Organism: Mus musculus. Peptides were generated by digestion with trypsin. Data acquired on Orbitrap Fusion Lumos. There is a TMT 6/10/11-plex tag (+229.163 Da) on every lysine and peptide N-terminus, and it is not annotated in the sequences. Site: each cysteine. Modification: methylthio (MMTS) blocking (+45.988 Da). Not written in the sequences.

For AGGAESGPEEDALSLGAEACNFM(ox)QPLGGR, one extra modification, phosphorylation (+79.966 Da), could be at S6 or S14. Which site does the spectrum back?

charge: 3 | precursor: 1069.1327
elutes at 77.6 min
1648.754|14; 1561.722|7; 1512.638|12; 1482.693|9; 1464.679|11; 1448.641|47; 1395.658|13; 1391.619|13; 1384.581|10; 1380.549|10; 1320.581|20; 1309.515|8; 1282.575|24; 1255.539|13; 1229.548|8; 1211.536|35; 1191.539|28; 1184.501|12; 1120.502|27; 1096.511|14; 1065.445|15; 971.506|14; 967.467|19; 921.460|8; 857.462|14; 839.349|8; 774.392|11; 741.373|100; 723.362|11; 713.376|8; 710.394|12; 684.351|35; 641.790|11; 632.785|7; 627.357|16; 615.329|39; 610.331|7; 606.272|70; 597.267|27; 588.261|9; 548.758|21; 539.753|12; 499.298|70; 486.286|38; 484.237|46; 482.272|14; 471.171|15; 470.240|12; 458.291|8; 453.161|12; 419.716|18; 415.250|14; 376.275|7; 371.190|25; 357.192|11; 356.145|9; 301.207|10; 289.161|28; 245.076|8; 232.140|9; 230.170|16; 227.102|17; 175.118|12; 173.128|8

Site assignment: S6 (AGGAES(ph)GPEEDALSLGAEACNFM(ox)QPLGGR). Looking at b9 at 1065.445, b11 at 1309.515 and b12 at 1380.549, the match is with S6, not with S14.

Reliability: confident, 99%
Fragment matches: 741.373 b7-98, 499.298 y5, 1448.641 y14-64, 615.329 b5, 486.286 b4, 684.351 b6-98, 1211.536 b11-98, 1191.539 y11-64, 289.161 y3, 1120.502 y10-64, 371.190 internal LGAE, 1282.575 b12-98, 1320.581 y12-64, 967.467 b9-98, 227.102 internal PE, 230.170 intact tag, 627.357 y6, 1065.445 b9, 471.171 internal PEED, 1096.511 b10-98, 415.250 b3, 482.272 y5-17, 857.462 y8-64, 1648.754 y16-64, 971.506 y9-64, 1395.658 b13-98, 1391.619 y13-64, 1255.539 y11, 175.118 y1, 710.394 y7-64, 1184.501 y10, 1512.638 y14, 774.392 y7, 301.207 b1, 1384.581 y12, 1380.549 b12, 356.145 internal PEE, 1482.693 b14-98, 232.140 y2, 1309.515 b11, 921.460 y8, 839.349 b7, 458.291 a4, 245.076 internal ED, 610.331 y6-17, 1561.722 y15-64